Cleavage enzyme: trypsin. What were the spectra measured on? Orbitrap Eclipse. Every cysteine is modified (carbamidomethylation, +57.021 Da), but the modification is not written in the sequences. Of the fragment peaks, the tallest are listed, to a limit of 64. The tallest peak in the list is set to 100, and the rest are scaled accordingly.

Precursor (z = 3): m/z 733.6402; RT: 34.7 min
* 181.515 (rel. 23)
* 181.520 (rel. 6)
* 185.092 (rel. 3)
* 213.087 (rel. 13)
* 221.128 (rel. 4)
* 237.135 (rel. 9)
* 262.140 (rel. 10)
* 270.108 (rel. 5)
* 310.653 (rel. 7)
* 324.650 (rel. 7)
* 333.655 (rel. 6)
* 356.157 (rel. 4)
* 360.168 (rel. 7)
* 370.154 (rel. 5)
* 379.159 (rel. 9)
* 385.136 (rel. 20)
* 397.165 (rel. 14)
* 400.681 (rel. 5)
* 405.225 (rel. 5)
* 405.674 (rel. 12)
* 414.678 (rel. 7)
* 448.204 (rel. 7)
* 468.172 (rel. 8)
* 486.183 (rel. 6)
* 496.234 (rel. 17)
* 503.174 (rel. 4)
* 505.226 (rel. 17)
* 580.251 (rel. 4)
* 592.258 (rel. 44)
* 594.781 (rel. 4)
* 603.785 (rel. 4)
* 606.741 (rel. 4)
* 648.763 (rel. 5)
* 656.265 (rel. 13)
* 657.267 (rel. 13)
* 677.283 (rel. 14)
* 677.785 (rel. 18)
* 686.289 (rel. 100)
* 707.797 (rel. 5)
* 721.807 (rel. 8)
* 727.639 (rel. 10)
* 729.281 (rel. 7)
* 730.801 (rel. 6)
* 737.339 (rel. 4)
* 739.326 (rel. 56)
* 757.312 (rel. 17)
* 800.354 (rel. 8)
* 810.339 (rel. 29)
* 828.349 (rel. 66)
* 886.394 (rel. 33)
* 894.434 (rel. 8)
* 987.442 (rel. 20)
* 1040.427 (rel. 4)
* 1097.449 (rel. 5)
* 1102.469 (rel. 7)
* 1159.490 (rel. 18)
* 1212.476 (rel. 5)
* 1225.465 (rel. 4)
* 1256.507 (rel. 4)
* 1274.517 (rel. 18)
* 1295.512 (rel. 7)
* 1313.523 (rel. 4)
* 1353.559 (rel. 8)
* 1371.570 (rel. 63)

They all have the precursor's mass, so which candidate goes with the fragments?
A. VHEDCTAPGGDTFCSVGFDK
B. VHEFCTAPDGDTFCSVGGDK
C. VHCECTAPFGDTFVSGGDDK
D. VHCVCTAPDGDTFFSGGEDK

Option D, VHCVCTAPDGDTFFSGGEDK.

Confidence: almost certain
Peak annotations:
- y13++, 686.289
- b7+, 828.349
- y13+, 1371.570
- y7+, 739.326
- y6+, 592.258
- y8+, 886.394
- b7-H2O+, 810.339
- PDGD internal, 385.136
- y9+, 987.442
- y13-H2O++ M+1, 677.785
- y12+, 1274.517
- y11+, 1159.490
- y5+, 505.226
- b4+, 496.234
- b6+, 757.312
- b3+, 397.165
- y13-H2O++, 677.283
- PD internal, 213.087
- b12++, 657.267
- b5+, 656.265
- b7-H2O++, 405.674
- parent-H2O+++, 727.639
- y2+, 262.140
- b6++, 379.159
- b2+, 237.135
- y13-H2O+, 1353.559
- y14++, 721.807
- a7+, 800.354
- y4+, 448.204
- b12-H2O+, 1295.512
- y10+, 1102.469
- b7++, 414.678
- b13++, 730.801
- PDGDT internal, 486.183
- b6-H2O++, 370.154
- PDG internal, 270.108
- b11+, 1212.476
- b10+, 1097.449
- y12-H2O+, 1256.507
- b12+, 1313.523
- y11++, 580.251
- b11++, 606.741
- b9+, 1040.427
- PD-CO internal, 185.092